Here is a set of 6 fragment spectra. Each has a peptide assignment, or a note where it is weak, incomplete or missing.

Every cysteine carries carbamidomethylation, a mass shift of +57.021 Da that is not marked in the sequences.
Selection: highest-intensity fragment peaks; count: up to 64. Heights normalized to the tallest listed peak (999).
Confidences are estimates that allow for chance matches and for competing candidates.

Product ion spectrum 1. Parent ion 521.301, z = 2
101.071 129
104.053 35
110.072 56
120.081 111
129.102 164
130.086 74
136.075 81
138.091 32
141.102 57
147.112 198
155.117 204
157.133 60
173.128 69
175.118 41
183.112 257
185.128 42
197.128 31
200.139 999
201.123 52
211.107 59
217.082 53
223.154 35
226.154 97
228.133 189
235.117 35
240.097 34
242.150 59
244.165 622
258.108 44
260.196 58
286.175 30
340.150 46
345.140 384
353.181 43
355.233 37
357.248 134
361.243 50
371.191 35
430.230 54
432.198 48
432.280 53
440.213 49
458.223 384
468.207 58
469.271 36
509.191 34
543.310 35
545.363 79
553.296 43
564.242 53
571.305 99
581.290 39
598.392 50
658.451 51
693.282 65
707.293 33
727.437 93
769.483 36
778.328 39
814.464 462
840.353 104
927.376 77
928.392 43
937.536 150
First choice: NLSEQLLPK
Conf.: almost certain
Labelled peaks: y1 +K at 147.11 | y2 +P at 244.17 | y3 +L at 357.25 | y5 +QL at 598.39 | y6 +E at 727.44 | y7 +S at 814.46 | b2 +NL at 228.13 | y1-H2O at 129.10 | y1-NH3 at 130.09 | y2-H2O at 226.15 | b2-NH3 at 211.11 | a2 at 200.14 | internal LS-CO at 173.13 | internal LS-H2O at 183.11 | internal LS at 201.12 | internal SE at 217.08 | internal EQ-H2O at 240.10 | internal QL at 242.15 | internal EQ at 258.11 | internal SEQ at 345.14 | internal EQL-H2O at 353.18 | internal QLL at 355.23 | internal EQL at 371.19 | internal LSEQ at 458.22 | imm. Q at 101.07

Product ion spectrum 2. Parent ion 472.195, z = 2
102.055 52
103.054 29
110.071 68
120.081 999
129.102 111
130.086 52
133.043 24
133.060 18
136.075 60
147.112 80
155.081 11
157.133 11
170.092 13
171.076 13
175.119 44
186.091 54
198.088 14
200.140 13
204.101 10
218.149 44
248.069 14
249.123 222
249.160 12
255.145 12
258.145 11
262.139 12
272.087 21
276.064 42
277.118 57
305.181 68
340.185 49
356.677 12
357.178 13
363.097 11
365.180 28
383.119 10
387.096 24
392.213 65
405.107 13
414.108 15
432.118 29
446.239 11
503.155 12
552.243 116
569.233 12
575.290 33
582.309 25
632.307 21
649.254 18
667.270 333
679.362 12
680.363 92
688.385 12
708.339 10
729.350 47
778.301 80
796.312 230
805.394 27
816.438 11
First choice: FEDCSSAK
Conf.: almost certain
Labelled peaks: y1 +K at 147.11 | y2 +A at 218.15 | y3 +S at 305.18 | y4 +S at 392.21 | y5 +C at 552.24 | y6 +D at 667.27 | y7 +E at 796.31 | b2 +FE at 277.12 | y1-H2O at 129.10 | y1-NH3 at 130.09 | y2-H2O at 200.14 | y6-H2O at 649.25 | y7-H2O at 778.30 | a2 at 249.12 | internal CS at 248.07 | internal DC at 276.06 | internal DCS at 363.10 | internal EDC-H2O at 387.10 | internal EDC at 405.11 | imm. E at 102.06 | imm. F at 120.08 | imm. C(cam) at 133.04

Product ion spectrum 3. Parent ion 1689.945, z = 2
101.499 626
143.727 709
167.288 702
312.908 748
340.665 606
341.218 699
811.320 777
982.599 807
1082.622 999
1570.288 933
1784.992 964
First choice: QVIQQNPALLPALLQQLGQENPQLLQQISR
Conf.: about even
Labelled peaks: y9 at 1082.62 | b3 +QVI at 341.22

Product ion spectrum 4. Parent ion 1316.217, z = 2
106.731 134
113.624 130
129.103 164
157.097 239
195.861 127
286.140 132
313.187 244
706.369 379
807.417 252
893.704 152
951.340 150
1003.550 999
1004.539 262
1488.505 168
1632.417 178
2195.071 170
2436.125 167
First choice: QLAVLVAFSSVTNQGLPVTPTFWR
Conf.: about even
Labelled peaks: y5 at 706.37 | y6 +T at 807.42 | y8 +PV at 1003.55 | b3 +QLA at 313.19

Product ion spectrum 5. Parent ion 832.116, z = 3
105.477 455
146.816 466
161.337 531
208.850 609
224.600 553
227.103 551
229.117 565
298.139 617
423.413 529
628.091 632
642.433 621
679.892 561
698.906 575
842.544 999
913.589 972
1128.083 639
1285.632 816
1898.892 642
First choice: LDEWLHFTLEPEAASLLLQLR
Conf.: about even
Labelled peaks: y5 at 642.43 | y7 +SL at 842.54 | y8 +A at 913.59 | b2 +LD at 229.12 | internal PEA at 298.14

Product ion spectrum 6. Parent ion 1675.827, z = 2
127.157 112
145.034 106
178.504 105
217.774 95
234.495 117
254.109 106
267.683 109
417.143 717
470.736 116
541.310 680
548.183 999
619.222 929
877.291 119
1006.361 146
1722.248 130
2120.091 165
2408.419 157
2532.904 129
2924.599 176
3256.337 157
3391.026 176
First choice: [Acetyl]-MENMAEEELLPLEKEEVEVAQVQVPTPAR
Conf.: about even
Labelled peaks: y5 at 541.31 | b3 +[Acetyl]-MEN at 417.14 | b4 +M at 548.18 | b5 +A at 619.22 | b8 +EEE at 1006.36

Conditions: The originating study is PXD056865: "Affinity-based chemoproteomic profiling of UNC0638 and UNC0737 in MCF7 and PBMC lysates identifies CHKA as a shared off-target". The sample under study is from Homo sapiens. Affinity-based chemoproteomics was used to find protein targets of the G9a/GLP inhibitor UNC0638 and its inactive control UNC0737. A biotinylated UNC0638 analogue on streptavidin beads enriched binders from MCF7 or PBMC lysates pre-incubated with DMSO, UNC0638 or UNC0737 as competitors. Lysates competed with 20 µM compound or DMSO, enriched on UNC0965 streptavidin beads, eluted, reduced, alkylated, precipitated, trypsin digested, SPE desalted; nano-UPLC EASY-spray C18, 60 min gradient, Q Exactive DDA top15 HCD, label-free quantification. Enzyme used for proteolysis: trypsin. Data acquired on Q Exactive. Peaks come from MaxQuant's processed lists, in which most multiply charged fragments are given as 1+.